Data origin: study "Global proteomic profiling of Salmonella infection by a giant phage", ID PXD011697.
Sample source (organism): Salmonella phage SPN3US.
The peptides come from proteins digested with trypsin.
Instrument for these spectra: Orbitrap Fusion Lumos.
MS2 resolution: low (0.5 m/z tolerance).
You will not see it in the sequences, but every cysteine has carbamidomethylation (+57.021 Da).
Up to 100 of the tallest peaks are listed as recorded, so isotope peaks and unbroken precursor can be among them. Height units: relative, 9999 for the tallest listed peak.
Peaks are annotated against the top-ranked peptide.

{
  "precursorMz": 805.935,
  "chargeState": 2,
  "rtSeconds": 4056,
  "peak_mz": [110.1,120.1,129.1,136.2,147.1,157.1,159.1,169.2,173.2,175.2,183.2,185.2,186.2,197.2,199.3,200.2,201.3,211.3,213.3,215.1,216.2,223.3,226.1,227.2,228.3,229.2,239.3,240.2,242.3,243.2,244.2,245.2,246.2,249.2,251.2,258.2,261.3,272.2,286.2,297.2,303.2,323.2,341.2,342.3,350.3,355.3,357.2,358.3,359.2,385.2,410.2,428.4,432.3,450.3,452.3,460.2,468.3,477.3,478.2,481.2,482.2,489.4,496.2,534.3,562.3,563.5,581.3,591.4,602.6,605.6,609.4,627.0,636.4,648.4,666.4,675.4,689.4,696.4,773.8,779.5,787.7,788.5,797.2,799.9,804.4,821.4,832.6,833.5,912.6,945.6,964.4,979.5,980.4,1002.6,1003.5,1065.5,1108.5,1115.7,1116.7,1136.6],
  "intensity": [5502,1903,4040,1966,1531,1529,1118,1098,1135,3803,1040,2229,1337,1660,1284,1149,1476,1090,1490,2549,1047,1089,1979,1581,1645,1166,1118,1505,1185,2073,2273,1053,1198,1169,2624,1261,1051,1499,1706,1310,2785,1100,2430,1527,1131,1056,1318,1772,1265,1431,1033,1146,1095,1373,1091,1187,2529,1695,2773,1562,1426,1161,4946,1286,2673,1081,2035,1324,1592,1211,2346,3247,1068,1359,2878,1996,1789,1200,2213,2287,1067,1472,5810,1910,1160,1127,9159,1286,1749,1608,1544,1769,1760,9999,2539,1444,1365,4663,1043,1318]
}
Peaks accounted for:
y1 +R	175.2
y4 +NTV	489.4
y5 +F	636.4
y7 +PV	832.6
y8 +L	945.6
y9 +G	1002.6
y10 +L	1115.7
y11^2+ +H	627.0
b2 +[Acetyl]-GG	157.1
b3 +T	258.2
b4 +T	359.2
b5 +H	496.2
b6 +L	609.4
b7 +G	666.4
b8 +L	779.5
y3-H2O	357.2
y3-NH3	358.3
b3-H2O	240.2
b4-H2O	341.2
b5-H2O	478.2
b6-H2O	591.4
a2	129.1
a5	468.3
a6	581.3
precursor-H2O^2+	797.2
imm H	110.1
imm F	120.1
y7 isotope	833.5
y9 isotope	1003.5
y10 isotope	1116.7
Matches: {"[Acetyl]-GGTTHLGLPVFNTVR": 0.85}
Mods: acetylation on the N-terminus; Chemical formula: C72H115N21O21